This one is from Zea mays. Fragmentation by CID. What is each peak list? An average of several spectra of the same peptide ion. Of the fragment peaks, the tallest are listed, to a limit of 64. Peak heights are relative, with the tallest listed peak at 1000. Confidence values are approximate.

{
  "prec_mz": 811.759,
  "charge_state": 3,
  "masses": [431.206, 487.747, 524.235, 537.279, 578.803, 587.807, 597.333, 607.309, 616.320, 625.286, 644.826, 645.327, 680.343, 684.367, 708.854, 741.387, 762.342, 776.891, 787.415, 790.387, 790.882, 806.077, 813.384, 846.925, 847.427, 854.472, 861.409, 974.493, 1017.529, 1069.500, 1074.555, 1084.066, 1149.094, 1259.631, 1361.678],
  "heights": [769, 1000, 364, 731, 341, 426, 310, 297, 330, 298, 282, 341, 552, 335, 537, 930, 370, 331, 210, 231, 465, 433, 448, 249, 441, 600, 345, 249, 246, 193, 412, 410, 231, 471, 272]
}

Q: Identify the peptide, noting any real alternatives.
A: HETGVTHVLVTGGAGYIGSHATLR (almost certain)

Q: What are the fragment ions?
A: y5 (597.333), y6 +S (684.367), y7 +G (741.387), y8 +I (854.472), y9 +Y (1017.529), y10 +G (1074.555), y13 +GGA (1259.631), y22 2+ (1084.066), b5 (524.235), b6 +T (625.286), b7 +H (762.342), b8 +V (861.409), b8 2+ (431.206), b9 +L (974.493), b9 2+ (487.747), b10 2+ +V (537.279), b11 2+ +T (587.807), b12 2+ +G (616.320), b13 2+ +G (644.826), b14 2+ +A (680.343), b15 2+ +G (708.854), b16 2+ +Y (790.387), b17 2+ +I (846.925), b11-H2O 2+ (578.803), b12-H2O 2+ (607.309), precursor-NH3 3+ (806.077), b13 2+ isotope (645.327), b17 2+ isotope (847.427)